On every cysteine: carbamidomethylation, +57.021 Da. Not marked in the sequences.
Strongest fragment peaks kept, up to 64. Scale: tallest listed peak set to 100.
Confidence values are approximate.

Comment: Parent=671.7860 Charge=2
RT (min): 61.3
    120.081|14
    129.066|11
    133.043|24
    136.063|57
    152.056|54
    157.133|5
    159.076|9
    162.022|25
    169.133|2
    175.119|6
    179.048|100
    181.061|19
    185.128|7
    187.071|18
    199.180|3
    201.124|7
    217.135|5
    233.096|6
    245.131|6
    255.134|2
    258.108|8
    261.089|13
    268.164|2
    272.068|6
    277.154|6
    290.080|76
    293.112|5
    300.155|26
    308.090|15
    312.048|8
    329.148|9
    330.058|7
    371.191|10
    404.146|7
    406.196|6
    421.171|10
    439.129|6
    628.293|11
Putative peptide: DALAQEYLMEC
Reliability: 0.99
Modifications: only the fixed ones | Elemental formula: C56H87N13O21S2 | Precursor error: -0.5 ppm | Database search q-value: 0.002 | Source protein: Vacuolar protein sorting-associated protein 35 (VPS35, Q96QK1) | Neutral mass: 1341.557 Da | Peptide ends: one end was not made by the enzyme
Annotated peaks: 133.043 (Imm-C(cam)), 157.133 (AL-CO internal), 159.076 (a2), 179.048 (y1), 185.128 (AL internal), 187.071 (b2), 217.135 (LM-CO internal), 233.096 (ME-CO internal), 245.131 (LM internal), 258.108 (QE internal), 261.089 (ME internal), 277.154 (YL internal), 290.080 (y2-H2O), 293.112 (EY internal), 300.155 (b3), 308.090 (y2), 329.148 (AQE internal), 371.191 (b4), 406.196 (EYL internal), 421.171 (QEY internal), 439.129 (y3), 628.293 (b6)

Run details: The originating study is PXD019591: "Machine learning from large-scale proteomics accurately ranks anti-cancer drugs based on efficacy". Source species: Homo sapiens. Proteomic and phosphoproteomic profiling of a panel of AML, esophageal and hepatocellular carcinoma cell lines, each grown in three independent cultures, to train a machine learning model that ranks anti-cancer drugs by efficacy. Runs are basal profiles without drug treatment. Peptides were generated by digestion with trypsin. Spectra from Q Exactive Plus.